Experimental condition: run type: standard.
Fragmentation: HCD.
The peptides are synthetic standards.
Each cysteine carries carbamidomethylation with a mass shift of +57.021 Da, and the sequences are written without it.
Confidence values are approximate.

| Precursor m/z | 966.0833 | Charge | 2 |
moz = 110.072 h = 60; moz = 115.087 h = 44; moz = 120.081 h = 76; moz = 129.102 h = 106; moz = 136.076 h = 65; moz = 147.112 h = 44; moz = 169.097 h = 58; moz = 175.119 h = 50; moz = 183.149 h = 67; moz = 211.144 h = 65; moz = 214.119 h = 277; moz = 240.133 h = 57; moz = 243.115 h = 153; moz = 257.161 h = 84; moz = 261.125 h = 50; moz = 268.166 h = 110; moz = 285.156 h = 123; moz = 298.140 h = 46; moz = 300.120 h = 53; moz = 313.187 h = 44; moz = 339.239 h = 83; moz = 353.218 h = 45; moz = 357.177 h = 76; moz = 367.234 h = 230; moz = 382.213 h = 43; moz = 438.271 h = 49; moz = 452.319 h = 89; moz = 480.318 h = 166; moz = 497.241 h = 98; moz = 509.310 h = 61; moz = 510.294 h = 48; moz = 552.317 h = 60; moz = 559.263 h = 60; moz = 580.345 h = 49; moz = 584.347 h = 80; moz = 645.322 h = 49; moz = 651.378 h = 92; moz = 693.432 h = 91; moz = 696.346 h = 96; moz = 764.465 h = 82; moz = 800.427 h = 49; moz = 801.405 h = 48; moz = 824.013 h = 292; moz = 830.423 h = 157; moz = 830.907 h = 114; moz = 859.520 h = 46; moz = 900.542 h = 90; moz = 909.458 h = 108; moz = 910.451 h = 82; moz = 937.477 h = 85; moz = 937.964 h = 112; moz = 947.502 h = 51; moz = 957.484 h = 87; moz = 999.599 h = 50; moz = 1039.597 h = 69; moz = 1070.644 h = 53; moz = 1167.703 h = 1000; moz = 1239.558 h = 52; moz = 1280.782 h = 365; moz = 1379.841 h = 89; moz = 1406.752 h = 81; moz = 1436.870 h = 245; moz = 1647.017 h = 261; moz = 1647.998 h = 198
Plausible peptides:
#1 AAAAPLGVLPAVGWGLAIRK [almost certain, 99%]
Mods: none | Formula: C91H151N25O21 | Calculated mass: 1930.1516 Da | Share of listed intensity explained: 61%
Identified fragments:
1167.703 → y11
1280.782 → y12
824.013 → y16++
214.119 → b3
1647.017 → y16
1436.870 → y14
367.234 → int PLGV
480.318 → int PLGVL
285.156 → b4
268.166 → int PLG
129.102 → y1-H2O
651.378 → b8
900.542 → y8
1379.841 → y13
257.161 → a4
764.465 → b9
584.347 → y11++
183.149 → int PL-CO
211.144 → int PL
552.317 → b7
169.097 → int AP
240.133 → int AAP
1070.644 → y10
999.599 → y9
859.520 → y17++
353.218 → int AAPL
147.112 → y1
115.087 → a2
382.213 → b5